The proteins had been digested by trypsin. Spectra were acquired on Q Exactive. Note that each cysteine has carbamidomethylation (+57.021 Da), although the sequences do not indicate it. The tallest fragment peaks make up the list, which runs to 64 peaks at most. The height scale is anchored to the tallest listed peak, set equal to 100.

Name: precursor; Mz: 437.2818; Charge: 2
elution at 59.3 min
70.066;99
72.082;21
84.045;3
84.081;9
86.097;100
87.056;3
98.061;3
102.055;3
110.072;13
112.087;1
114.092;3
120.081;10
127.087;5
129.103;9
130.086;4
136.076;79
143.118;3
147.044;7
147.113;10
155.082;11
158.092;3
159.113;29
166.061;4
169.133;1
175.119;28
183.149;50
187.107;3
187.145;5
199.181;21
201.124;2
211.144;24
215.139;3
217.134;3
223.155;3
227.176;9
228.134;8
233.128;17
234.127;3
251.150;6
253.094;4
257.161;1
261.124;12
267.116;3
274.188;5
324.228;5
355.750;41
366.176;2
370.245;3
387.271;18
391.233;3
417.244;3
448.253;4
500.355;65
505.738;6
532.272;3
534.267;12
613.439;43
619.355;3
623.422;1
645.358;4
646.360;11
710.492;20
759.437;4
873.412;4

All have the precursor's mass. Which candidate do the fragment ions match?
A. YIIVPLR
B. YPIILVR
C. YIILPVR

Choose B, YPIILVR. Match counts for b and y ions: 3 for A, 8 for B and 4 for C.

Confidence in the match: very high
Peaks accounted for: 86.10 -> imm(L/I), 70.07 -> imm(P), 136.08 -> imm(Y), 500.36 -> y4, 183.15 -> internal-PI-CO, 613.44 -> y5, 355.75 -> y6(2+), 175.12 -> y1, 211.14 -> internal-PI, 199.18 -> internal-II-CO, 72.08 -> imm(V), 710.49 -> y6, 387.27 -> y3, 233.13 -> a2, 261.12 -> b2, 227.18 -> internal-II, 274.19 -> y2, 324.23 -> internal-PII, 158.09 -> y1-NH3, 370.25 -> y3-NH3, 112.09 -> imm(R-NH3), 257.16 -> y2-NH3